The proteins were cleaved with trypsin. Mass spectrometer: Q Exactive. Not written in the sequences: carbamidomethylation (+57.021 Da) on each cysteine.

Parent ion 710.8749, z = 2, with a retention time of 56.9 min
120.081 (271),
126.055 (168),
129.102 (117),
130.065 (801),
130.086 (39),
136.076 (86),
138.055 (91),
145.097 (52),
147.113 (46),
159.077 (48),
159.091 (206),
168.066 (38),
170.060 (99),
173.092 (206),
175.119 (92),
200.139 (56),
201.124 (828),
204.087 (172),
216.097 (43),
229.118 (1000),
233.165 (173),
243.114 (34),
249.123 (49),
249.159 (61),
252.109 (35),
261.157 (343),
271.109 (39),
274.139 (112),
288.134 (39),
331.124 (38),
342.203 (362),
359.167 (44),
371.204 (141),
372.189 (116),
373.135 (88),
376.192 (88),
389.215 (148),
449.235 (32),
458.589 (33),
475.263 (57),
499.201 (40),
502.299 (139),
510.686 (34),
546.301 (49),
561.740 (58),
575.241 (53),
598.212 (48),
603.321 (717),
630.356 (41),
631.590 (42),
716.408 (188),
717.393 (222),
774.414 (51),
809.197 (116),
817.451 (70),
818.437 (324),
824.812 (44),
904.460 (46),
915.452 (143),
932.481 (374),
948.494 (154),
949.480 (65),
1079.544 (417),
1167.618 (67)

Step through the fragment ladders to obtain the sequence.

Converting the precursor at m/z 710.8749 (2+) to neutral mass gives 1419.735 Da.

From the C-terminus, the y series, with water plus one proton (19.018) as its origin:
y1 147.113: +128.095 = K
y2 261.157: +114.044 = N
y3 389.215: +128.058 = Q
y4 502.299: +113.084 = L/I
y5 630.356: +128.057 = Q
y6 717.393: +87.037 = S
y7 818.437: +101.044 = T
y8 932.481: +114.044 = N
y9 1079.544: +147.063 = F
From: last y ion; to: whole peptide (MH+); difference: 341.20 = a stretch of undetermined residues

The b ions, taken from the N-terminus, build up from a proton (1.007):
b2 229.118: +228.111 = a gap consistent with D + L/I, or E + V, or M + P
b3 342.203: +113.085 = L/I
b5 603.321: +261.118 = a gap consistent with F + N

Partial sequence: <gap 228.111>LFNTSQLQNK. Each L may be isoleucine.

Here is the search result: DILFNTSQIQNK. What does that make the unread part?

Gap 228.111 -> DI (228.111)
The whole peptide comes to 1419.736 Da, against 1419.735 measured.

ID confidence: very high
Ion assignments: immonium F (120.081), y1-H2O (129.102), y1-NH3 (130.086), y1 (147.113), a2 (201.124), internal NT (216.097), b2 (229.118), y2 (261.157), b3 (342.203), y3-H2O (371.204), y3-NH3 (372.189), y3 (389.215), y4 (502.299), b5 (603.321), y5 (630.356), y6 (717.393), y7 (818.437), y8-NH3 (915.452), y8 (932.481), y9 (1079.544)